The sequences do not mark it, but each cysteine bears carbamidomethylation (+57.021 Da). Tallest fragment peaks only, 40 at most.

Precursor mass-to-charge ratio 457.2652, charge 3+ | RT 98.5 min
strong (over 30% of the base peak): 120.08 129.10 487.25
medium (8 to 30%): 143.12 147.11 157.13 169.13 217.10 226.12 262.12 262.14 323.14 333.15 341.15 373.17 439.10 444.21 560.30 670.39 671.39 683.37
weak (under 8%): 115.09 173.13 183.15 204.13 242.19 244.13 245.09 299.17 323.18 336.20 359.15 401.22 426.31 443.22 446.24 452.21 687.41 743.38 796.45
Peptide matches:
  FNALKIPVPQDK, probability 99%
Elemental formula: C64H104N16O17 | Monoisotopic mass: 1368.7765 Da | Precursor mass error: -2.0 ppm | Matched intensity: 70% | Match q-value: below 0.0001 | Organism: Macaca mulatta | Measured neutral mass: 1368.774 Da
Peak assignments: immonium F (120.08); y1-H2O (129.10); y1 (147.11); int(PQ) (226.12); int(LK) (242.19); y4²⁺ (244.13); b2-NH3 (245.09); b2 (262.12); y2 (262.14); int(NAL) (299.17); b3 (333.15); int(PQD) (341.15); y3-NH3 (373.17); int(ALKI) (426.31); b4 (446.24); y4 (487.25); b6-NH3 (670.39); y6 (683.37); b6 (687.41); y7 (796.45)

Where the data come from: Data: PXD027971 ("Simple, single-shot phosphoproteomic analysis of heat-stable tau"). The study's record names Macaca mulatta and Rattus norvegicus. Sample details: material: dorsolateral prefrontal cortex; time: 7 years of age; age group: young; extract: heat-stable fraction, total lysate (unenriched). enzyme=trypsin. Note that the instrument was Q Exactive.